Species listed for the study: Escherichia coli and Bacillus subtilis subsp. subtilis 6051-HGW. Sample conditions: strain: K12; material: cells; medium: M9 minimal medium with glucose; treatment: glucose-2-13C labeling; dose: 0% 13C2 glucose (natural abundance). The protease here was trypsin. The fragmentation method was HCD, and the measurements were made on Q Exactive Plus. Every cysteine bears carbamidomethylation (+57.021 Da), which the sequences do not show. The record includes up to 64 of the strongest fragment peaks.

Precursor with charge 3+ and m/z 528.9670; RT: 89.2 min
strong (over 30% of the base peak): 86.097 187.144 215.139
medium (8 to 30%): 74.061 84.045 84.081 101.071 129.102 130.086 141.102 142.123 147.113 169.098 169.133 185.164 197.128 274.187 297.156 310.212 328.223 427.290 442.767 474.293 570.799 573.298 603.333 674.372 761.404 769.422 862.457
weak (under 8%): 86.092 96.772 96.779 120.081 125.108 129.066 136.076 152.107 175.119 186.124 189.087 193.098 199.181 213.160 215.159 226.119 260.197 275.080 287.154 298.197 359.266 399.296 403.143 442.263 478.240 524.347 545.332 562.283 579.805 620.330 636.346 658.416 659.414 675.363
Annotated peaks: 147.113: y1 +K; 74.061: y1++; 260.197: y2 +L; 359.266: y3 +V; 474.293: y4 +D; 603.333: y5 +E; 674.372: y6 +A; 761.404: y7 +S; 862.457: y8 +T; 579.805: y11++ +PAQ; 215.139: b2 +LT; 328.223: b3 +I; 427.290: b4 +V; 524.347: b5 +P; 129.102: y1-H2O; 130.086: y1-NH3; 570.799: y11-H2O++; 620.330: y12-H2O++; 197.128: b2-H2O; 310.212: b3-H2O; 187.144: a2; 399.296: a4; 141.102: internal-PA-CO; 169.098: internal-PA; 185.164: internal-IV-CO; 189.087: internal-TS; 213.160: internal-IV; 297.156: internal-PAQ; 84.045: Imm-E-H2O; 84.081: Imm-K-NH3; 86.097: Imm-L/I; 101.071: Imm-Q
Matches:
1. LTIVPAQTSAEDVLK [confident]
Molecular formula: C70H121N17O24 | Precursor error: +1.3 ppm | Intensity explained: 74% | Bond coverage: 12 of 14 | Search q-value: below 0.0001 | Species: Escherichia coli | Order not shown by the fragments: L1-T2, A6-Q7